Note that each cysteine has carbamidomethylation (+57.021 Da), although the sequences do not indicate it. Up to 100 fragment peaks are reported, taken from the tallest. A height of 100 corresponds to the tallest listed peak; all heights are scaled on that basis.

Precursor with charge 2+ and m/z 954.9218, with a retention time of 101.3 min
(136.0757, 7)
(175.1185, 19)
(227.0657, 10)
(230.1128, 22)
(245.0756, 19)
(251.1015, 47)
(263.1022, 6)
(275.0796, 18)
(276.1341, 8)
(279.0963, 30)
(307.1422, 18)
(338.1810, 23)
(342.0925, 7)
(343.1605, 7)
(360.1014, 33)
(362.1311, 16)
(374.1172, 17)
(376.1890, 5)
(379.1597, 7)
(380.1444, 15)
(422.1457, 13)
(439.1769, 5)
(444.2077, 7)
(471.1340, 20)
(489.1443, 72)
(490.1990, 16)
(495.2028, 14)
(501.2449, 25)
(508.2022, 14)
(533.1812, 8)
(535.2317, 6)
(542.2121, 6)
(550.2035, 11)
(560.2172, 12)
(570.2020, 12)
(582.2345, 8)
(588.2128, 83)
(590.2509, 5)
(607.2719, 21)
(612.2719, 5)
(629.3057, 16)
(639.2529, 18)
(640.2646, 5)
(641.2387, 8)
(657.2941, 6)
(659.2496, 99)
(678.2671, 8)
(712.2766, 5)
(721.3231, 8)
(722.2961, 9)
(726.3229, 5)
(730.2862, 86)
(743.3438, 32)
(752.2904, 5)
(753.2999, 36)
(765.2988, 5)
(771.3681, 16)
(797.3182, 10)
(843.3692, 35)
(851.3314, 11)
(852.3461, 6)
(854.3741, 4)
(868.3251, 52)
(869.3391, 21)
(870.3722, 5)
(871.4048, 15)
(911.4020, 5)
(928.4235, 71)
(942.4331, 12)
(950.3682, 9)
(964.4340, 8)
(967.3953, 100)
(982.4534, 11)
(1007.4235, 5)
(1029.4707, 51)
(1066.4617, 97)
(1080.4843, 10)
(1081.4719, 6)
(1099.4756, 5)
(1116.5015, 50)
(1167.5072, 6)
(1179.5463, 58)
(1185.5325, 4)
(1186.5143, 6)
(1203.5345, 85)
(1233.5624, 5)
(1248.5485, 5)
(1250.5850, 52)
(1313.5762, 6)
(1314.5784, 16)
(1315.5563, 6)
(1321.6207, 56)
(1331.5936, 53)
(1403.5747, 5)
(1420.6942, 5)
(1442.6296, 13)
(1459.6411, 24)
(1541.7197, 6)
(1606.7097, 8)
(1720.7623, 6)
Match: GDEDIEALVVDNGSGMCK (high)
Modified residues: only the fixed ones
Bonds covered: 10 of 17
Precursor neutral mass: 1907.829 Da
Order not fixed by the main ion series: G1-E6, G15-M16, C17-K18
Interpreted peaks: 307.1422 [y2 +CK] | 495.2028 [y4 +GM] | 582.2345 [y5 +S] | 639.2529 [y6 +G] | 753.2999 [y7 +N] | 868.3251 [y8 +D] | 967.3953 [y9 +V] | 1066.4617 [y10 +V] | 1179.5463 [y11 +L] | 1250.5850 [y12 +A] | 659.2496 [b6] | 730.2862 [b7 +A] | 843.3692 [b8 +L] | 942.4331 [b9 +V] | 950.3682 [y9-NH3] | 1233.5624 [y12-NH3] | 641.2387 [b6-H2O] | 712.2766 [b7-H2O] | 342.0925 [internal-DED-H2O] | 360.1014 [internal-DED]

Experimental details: Protein cleavage by trypsin. MS/MS on Q Exactive HF, fragmentation by HCD.